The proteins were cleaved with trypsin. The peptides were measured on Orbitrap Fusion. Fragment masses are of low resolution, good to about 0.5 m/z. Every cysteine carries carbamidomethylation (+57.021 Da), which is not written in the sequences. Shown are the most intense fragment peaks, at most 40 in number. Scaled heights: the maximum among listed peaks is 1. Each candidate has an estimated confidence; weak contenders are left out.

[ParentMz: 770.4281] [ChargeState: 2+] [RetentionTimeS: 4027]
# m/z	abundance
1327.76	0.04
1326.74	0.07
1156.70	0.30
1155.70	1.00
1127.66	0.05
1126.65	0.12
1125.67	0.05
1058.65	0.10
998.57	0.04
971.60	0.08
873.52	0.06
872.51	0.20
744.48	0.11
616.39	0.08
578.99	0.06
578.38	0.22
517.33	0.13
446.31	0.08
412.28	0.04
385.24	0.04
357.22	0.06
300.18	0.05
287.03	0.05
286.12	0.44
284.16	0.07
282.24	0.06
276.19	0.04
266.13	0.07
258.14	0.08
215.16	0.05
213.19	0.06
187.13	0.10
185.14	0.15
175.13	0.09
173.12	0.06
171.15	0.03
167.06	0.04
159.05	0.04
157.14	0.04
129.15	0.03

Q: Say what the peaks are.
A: y1 +R = 175.13, y2 +T = 276.19, y4 +GI = 446.31, y5 +A = 517.33, y6 +V = 616.39, y7 +Q = 744.48, y8 +Q = 872.51, y9 +V = 971.60, y10 +S = 1058.65, y11 +P = 1155.70, y11(2+) = 578.38, b2 +AD = 187.13, b3 +V = 286.12, b4 +V = 385.24, y1-H2O = 157.14, a2 = 159.05, a4 = 357.22, a3 or y2-H2O = 258.14, y8 M+1 = 873.52, y11 M+1 = 1156.70

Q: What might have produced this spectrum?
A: ADVVPSVQQVAGITR (99%)